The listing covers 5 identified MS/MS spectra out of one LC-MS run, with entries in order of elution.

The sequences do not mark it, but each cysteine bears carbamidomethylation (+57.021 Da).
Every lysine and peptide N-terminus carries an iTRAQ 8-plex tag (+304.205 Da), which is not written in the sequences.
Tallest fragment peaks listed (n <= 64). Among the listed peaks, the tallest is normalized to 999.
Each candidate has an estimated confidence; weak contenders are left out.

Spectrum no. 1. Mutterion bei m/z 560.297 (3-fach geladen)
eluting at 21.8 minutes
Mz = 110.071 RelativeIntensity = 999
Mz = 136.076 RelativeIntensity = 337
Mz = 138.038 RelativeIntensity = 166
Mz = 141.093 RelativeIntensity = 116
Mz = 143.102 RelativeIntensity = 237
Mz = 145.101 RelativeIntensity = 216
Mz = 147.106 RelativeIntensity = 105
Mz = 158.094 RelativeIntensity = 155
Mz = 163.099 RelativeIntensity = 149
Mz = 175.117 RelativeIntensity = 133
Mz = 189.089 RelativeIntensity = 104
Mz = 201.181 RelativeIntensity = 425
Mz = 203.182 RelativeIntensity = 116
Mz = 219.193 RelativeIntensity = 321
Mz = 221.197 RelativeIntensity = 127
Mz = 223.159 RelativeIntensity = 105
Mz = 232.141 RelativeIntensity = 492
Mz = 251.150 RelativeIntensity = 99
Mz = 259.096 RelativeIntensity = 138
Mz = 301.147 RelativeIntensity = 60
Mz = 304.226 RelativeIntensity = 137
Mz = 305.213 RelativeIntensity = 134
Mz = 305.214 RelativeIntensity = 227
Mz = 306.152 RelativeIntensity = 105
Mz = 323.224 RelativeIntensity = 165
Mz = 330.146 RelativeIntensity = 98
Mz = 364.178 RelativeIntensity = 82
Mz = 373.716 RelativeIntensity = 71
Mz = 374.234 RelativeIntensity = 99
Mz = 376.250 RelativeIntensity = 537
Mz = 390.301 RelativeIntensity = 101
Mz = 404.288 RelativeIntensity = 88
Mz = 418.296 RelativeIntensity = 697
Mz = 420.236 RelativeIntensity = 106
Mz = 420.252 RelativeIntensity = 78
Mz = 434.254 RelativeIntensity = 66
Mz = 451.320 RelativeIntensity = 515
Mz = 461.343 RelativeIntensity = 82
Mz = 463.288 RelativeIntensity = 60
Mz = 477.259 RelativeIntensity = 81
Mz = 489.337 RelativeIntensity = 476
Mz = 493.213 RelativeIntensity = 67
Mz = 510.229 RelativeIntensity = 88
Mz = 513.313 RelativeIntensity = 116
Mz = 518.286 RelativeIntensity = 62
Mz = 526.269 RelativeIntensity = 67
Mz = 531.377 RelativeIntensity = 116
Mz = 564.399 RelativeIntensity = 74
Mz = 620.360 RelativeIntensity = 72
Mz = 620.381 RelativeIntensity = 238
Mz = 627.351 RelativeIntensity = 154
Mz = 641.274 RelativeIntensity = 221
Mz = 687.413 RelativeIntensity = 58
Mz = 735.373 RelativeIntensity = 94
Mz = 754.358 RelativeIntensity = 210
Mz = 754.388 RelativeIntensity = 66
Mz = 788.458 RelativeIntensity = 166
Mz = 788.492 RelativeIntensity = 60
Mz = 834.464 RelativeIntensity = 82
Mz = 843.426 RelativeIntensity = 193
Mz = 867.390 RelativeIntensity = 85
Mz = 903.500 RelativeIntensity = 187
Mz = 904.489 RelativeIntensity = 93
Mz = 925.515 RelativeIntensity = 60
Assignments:
y1 +R: 175.117
y2 +G: 232.141
y4 +YD: 510.229
y5 +M: 641.274
y6 +L: 754.358
b1 +I: 418.296
b2 +A: 489.337
b3 +M: 620.381
b5 +PA: 788.458
b6 +H: 925.515
y1-NH3: 158.094
y3-NH3: 330.146
y4-NH3: 493.213
a1: 390.301
a2: 461.343
HL internal: 251.150
imm(H): 110.071
imm(Y): 136.076
whole tag: 305.213
First choice: IAMPAHLMYDGR
ID confidence: high, 99%

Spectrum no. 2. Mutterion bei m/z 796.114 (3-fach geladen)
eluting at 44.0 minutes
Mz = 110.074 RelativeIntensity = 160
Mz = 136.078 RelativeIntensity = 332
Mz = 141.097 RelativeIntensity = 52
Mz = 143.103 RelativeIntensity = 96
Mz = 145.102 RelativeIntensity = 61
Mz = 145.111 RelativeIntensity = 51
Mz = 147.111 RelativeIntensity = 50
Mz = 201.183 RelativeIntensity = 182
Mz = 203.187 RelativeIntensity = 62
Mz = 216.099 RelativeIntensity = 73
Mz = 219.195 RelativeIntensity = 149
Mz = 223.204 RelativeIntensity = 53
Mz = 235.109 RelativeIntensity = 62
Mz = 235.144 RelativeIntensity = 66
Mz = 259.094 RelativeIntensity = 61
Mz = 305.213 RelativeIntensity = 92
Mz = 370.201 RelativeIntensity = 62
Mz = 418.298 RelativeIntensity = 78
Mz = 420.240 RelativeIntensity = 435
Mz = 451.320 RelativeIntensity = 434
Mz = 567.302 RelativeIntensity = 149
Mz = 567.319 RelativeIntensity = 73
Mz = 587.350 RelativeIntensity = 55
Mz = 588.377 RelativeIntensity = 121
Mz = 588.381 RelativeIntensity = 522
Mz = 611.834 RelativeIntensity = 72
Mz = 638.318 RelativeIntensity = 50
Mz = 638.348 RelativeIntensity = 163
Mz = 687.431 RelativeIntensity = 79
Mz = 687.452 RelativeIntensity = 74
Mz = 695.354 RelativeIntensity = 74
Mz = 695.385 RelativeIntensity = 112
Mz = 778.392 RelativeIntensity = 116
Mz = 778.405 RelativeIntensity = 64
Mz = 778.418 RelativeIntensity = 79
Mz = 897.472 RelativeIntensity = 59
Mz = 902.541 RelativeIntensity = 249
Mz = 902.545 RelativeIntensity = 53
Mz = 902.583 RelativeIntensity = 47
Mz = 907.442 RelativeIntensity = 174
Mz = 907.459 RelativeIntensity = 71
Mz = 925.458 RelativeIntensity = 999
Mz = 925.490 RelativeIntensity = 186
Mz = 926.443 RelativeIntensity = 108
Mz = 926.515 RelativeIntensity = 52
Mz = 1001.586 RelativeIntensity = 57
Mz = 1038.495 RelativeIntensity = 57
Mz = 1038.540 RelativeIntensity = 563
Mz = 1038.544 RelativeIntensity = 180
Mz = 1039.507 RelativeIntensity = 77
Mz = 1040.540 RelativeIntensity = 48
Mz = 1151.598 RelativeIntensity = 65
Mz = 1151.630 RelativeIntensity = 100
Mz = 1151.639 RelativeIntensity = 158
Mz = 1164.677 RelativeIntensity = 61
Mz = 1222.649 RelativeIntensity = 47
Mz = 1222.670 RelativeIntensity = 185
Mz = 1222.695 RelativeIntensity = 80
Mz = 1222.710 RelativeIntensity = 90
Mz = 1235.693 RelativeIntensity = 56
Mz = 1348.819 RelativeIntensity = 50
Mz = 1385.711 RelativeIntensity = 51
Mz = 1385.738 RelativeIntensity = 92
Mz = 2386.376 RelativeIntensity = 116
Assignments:
y1 +K: 451.320
y2 +H: 588.377
y3 +V: 687.452
y5 +SQ: 902.541
y6 +V: 1001.586
y7 +Y: 1164.677
y8 +A: 1235.693
b1 +D: 420.240
b2 +F: 567.302
b3 +A: 638.348
b4 +G: 695.354
b6 +TE: 925.458
b7 +I: 1038.540
b8 +L: 1151.630
b9 +A: 1222.670
b10 +Y: 1385.738
b5-H2O: 778.405
b6-H2O: 907.442
SQ internal: 216.099
AY internal: 235.109
imm(H): 110.074
imm(Y): 136.078
whole tag: 305.213
First choice: DFAGTEILAYVSQVHK
ID confidence: high, 99%

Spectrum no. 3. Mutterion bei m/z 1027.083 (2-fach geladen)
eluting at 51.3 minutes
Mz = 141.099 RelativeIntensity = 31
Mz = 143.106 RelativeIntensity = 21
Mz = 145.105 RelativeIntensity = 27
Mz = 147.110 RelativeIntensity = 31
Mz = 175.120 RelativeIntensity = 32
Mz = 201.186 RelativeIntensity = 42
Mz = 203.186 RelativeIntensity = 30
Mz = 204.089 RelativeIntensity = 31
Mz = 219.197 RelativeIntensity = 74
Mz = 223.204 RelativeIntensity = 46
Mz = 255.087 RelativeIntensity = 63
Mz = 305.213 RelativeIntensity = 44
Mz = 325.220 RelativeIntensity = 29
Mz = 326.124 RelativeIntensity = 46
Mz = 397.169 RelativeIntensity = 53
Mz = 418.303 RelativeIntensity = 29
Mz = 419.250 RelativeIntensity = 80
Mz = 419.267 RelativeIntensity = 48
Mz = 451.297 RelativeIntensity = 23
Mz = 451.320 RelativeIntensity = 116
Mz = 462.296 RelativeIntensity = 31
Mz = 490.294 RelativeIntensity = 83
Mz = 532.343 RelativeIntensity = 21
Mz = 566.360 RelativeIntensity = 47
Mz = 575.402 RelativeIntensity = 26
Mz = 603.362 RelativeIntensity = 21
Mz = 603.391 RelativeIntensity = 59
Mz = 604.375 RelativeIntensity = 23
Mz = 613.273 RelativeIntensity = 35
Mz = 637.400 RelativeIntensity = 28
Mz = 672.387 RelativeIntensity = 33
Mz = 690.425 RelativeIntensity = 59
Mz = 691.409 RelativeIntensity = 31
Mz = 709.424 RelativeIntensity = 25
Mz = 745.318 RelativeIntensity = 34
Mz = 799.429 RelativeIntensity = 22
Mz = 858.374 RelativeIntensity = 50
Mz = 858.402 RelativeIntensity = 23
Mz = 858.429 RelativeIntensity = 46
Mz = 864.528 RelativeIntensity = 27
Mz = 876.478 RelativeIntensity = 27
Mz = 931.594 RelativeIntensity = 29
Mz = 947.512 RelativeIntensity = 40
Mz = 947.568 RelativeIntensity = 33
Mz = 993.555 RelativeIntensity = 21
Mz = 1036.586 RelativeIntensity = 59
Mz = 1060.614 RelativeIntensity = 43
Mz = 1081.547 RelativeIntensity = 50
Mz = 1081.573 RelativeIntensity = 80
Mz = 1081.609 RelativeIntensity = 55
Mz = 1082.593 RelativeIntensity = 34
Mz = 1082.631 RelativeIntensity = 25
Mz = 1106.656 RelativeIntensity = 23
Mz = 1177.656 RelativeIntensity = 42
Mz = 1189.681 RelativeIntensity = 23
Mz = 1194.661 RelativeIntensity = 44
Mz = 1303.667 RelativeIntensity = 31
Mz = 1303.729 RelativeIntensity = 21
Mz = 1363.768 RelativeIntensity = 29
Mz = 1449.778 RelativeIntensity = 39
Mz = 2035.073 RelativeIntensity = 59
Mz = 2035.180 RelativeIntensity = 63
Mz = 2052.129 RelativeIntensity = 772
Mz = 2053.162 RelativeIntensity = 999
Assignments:
y1 +K: 451.320
y6: 993.555
y7 +L: 1106.656
y8 +A: 1177.656
y9 +W: 1363.768
b1 +N: 419.250
b2 +A: 490.294
b5 +LSW: 876.478
b6 +A: 947.512
b7 +L: 1060.614
b4-H2O: 672.387
a2: 462.296
precursor: 2053.162
whole tag: 305.213
First choice: NALSWALENLADK
ID confidence: fairly high, 90%

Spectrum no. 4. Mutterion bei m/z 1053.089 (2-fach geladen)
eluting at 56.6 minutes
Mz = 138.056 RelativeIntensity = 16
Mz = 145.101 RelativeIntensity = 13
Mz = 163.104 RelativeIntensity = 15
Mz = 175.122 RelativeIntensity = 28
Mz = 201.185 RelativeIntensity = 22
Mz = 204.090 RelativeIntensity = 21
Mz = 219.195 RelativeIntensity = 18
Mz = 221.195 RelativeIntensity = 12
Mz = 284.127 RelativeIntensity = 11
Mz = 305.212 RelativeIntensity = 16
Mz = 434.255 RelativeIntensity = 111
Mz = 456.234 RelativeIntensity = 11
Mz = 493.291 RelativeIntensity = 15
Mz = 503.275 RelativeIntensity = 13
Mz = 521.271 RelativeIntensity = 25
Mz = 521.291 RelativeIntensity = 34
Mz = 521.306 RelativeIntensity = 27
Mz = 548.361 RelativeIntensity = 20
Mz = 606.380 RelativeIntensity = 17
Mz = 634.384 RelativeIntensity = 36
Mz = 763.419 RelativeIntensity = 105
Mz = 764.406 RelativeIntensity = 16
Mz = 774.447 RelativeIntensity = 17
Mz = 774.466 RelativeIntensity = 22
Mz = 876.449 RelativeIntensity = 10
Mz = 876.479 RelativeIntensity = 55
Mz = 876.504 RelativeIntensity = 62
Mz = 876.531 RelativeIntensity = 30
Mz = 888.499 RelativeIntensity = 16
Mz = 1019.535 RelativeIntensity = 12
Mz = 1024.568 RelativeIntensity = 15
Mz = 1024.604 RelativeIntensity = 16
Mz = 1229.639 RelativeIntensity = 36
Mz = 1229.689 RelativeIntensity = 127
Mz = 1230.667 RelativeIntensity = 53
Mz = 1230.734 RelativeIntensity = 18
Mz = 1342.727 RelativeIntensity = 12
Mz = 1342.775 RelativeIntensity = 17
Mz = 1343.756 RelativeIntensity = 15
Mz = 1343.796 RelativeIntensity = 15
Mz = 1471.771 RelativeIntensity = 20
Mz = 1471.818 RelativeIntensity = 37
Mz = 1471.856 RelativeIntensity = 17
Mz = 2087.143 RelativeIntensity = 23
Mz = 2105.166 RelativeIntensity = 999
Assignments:
y1 +R: 175.122
y4 +LFL: 548.361
y6 +PE: 774.447
y7 +N: 888.499
y8 +M: 1019.535
y10 +PL: 1229.689
y11 +L: 1342.775
y12 +E: 1471.818
b1 +E: 434.255
b2 +S: 521.291
b3 +I: 634.384
b4 +E: 763.419
b5 +L: 876.504
b2-H2O: 503.275
a2: 493.291
a3: 606.380
precursor: 2105.166
PLMN internal: 456.234
whole tag: 305.212
First choice: ESIELPLMNPELFLR
ID confidence: high, 99%

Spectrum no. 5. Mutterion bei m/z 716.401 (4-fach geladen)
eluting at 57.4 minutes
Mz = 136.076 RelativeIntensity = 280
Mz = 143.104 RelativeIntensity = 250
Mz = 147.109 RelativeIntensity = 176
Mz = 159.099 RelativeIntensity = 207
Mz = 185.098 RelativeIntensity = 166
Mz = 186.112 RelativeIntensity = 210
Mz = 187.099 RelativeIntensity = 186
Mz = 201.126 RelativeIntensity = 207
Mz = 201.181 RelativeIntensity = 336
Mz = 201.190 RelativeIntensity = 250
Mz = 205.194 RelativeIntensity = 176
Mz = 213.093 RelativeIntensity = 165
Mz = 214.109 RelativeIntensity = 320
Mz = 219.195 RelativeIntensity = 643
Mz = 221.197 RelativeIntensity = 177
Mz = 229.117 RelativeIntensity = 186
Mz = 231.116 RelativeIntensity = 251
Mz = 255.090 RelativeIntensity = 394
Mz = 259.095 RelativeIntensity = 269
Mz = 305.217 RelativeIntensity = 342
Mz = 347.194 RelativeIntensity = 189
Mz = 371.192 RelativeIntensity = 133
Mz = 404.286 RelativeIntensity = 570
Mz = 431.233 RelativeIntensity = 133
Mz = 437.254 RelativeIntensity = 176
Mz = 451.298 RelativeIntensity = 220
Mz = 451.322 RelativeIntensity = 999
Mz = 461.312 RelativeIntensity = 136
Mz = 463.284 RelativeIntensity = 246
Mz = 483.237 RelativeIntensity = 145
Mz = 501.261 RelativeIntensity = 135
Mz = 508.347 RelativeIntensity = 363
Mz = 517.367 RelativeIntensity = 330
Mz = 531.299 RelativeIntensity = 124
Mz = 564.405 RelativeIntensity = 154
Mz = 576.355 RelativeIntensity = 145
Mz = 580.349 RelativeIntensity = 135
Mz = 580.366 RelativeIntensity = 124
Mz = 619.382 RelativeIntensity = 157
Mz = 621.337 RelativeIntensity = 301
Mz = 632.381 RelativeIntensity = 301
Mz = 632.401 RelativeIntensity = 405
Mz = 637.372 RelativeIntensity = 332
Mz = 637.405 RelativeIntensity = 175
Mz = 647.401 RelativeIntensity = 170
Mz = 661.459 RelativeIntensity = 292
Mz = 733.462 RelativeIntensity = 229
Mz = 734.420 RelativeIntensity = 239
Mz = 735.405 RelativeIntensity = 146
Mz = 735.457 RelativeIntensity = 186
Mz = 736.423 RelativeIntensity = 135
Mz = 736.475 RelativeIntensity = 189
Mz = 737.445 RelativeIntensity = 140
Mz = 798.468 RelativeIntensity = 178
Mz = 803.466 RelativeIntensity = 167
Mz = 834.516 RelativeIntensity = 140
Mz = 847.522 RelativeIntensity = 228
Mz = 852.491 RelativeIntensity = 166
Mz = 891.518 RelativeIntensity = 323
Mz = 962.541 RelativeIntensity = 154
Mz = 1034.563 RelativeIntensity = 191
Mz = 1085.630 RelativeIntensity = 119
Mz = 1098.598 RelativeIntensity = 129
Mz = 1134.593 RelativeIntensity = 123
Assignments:
y1 +K: 451.322
y2 +G: 508.347
y3 +E: 637.372
y9^2: 619.382
b1 +V: 404.286
b2 +L: 517.367
b3 +D: 632.401
b6 +TTG: 891.518
b7 +A: 962.541
b9 +GD: 1134.593
whole tag: 305.217
First choice: VLDTTGAGDTFTAAFAVALVEGK
ID confidence: fairly high, 90%

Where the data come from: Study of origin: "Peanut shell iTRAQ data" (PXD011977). The analysed material came from Arachis hypogaea. Experimental condition: run type: fraction series; material: shell; extract: high-pH reversed-phase peptide fraction; itraq channels: mixed treatment conditions. Proteolysis: trypsin. The experiment used TripleTOF 5600 as its mass spectrometer.